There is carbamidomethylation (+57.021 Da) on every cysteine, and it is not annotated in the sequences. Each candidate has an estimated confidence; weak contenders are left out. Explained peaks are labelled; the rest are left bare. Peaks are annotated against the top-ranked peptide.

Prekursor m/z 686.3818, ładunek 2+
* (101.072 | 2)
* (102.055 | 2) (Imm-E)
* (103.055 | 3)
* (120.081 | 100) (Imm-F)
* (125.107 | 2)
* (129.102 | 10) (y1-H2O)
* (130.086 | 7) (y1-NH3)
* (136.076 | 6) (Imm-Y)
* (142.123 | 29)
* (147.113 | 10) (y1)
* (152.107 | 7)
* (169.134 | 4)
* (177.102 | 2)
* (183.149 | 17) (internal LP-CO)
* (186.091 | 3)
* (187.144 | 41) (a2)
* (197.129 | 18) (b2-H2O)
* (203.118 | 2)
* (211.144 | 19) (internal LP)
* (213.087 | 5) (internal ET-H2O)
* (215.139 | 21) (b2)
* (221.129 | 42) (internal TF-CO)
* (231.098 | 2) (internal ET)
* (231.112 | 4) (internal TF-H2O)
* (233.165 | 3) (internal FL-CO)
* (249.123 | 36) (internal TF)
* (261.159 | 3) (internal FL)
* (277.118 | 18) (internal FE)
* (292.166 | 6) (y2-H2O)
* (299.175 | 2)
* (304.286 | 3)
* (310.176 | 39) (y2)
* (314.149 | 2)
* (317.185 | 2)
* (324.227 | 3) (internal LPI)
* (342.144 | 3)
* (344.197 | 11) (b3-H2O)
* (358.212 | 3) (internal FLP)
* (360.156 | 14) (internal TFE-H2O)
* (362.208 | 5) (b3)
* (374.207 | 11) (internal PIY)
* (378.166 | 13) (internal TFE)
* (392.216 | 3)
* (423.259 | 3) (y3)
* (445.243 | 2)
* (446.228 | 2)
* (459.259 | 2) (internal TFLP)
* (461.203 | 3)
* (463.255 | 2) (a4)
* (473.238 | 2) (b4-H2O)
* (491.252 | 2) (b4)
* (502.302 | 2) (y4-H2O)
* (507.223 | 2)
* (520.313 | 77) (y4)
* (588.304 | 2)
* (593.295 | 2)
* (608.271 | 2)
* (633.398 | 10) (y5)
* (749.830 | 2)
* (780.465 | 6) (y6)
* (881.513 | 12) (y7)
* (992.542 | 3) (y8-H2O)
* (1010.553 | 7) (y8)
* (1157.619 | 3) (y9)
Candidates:
  ITFETFLPIYK: near certain, 99%
Mods: none
Molecular formula: C69H102N12O17
Intensity explained: 88%
Bonds covered: 9 of 10
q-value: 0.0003
Residues the ladder does not order: I1-T2

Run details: Sample: Macrostomum lignano. Conditions of this sample: strain: DV1. The protein sample was treated with trypsin for digestion. MS/MS on Q Exactive, fragmentation by HCD.